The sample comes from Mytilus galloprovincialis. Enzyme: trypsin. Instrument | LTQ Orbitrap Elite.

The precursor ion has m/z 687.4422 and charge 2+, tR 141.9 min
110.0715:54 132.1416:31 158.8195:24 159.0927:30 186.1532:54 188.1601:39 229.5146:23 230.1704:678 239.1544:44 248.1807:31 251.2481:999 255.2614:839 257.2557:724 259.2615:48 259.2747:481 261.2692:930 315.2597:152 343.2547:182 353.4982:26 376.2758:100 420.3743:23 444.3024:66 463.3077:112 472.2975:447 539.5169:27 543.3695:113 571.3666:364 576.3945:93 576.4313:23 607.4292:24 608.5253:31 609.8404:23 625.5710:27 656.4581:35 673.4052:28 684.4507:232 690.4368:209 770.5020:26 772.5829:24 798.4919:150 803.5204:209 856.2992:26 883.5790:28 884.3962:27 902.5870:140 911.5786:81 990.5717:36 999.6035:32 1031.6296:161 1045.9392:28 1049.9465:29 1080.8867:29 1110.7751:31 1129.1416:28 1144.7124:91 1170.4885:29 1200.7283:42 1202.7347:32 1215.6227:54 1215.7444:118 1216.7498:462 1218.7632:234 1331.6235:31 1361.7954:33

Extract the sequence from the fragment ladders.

The precursor at m/z 687.4422, charge 2+, has a neutral mass of 1372.870 Da.

y series | from C-terminus | start H2O + H+ (19.018):
y1 376.2758: +357.2580 = K(+229.16)
y2 463.3077: +87.0319 = S
y3 576.3945: +113.0868 = L/I
y4 690.4368: +114.0423 = N
y5 803.5204: +113.0836 = L/I
y6 902.5870: +99.0666 = V
y7 1031.6296: +129.0426 = E
From the final y ion to the full peptide (MH+): 342.25 = L/I with the terminal +229.16

Here is the b series, read from the N-terminus and starting from a proton (1.007):
b1 343.2547: +342.2474 = L/I with the terminal +229.16
b2 472.2975: +129.0428 = E
b3 571.3666: +99.0691 = V
b4 684.4507: +113.0841 = L/I
b5 798.4919: +114.0412 = N
b6 911.5786: +113.0867 = L/I
Whole peptide (MH+, less water) minus the last b ion: 444.29 = a gap that may be K(+229.16) + S (this step gives no order)

With a calculated mass of 1372.870 Da, (tmt)-LEVINLSK(tmt) is the matched peptide. The masses do not tell L from I, so that choice is not read from the ladders.

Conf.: confident
Fragment assignments:
cleaved tag: 230.1704
a1: 315.2597
b1: 343.2547
y1: 376.2758
a2: 444.3024
y2: 463.3077
b2: 472.2975
a3: 543.3695
b3: 571.3666
y3: 576.3945
a4: 656.4581
y4-NH3: 673.4052
b4: 684.4507
y4: 690.4368
a5: 770.5020
b5: 798.4919
y5: 803.5204
a6: 883.5790
y6: 902.5870
b6: 911.5786
y7: 1031.6296